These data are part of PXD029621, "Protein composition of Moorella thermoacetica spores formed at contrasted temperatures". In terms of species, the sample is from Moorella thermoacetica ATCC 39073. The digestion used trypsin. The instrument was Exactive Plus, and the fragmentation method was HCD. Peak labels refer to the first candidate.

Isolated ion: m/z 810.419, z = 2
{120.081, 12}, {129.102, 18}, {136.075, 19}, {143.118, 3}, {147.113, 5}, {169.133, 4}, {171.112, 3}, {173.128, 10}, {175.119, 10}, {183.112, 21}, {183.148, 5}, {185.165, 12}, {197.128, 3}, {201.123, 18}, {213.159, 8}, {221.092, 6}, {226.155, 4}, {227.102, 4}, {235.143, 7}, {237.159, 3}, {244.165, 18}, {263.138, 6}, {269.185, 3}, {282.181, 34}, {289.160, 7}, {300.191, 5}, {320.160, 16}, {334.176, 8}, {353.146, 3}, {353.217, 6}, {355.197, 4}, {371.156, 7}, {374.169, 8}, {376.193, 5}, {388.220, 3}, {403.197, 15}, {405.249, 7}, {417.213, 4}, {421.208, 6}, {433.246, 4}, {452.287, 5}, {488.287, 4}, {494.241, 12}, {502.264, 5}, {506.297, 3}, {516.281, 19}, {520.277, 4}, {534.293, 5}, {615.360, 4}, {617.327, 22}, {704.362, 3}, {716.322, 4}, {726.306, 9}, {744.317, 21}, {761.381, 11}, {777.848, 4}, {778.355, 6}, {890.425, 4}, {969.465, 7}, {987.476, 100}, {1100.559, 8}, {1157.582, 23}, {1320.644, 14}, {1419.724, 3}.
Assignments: 147.113 y1 +K; 244.165 y2 +P; 617.327 y5 +PFE; 704.362 y6 +S; 761.381 y7 +G; 890.425 y8 +E; 987.476 y9 +P; 494.241 y9^2+; 1157.582 y11 +GL; 1320.644 y12 +Y; 1419.724 y13 +V; 201.123 b2 +VT; 300.191 b3 +V; 520.277 b5 +YG; 1100.559 b11; 129.102 y1-H2O; 226.155 y2-H2O; 355.197 y3-H2O; 969.465 y9-H2O; 183.112 b2-H2O; 282.181 b3-H2O; 502.264 b5-H2O; 173.128 a2; 143.118 internal GL-CO; 171.112 internal GL; 221.092 internal YG; 227.102 internal PE; 235.143 internal VY-CO; 263.138 internal VY; 320.160 internal VYG; 334.176 internal YGL; 371.156 internal PEGS; 374.169 internal PFE; 421.208 internal TVYG; 433.246 internal VYGL; 120.081 Imm-F; 136.075 Imm-Y
Candidate: VTVYGLPEGSPFEPK (0.99)
Modified residues: none | Molecular formula: C76H114N16O23 | Calculated mass: 1618.8243 Da | Bonds covered: 12 of 14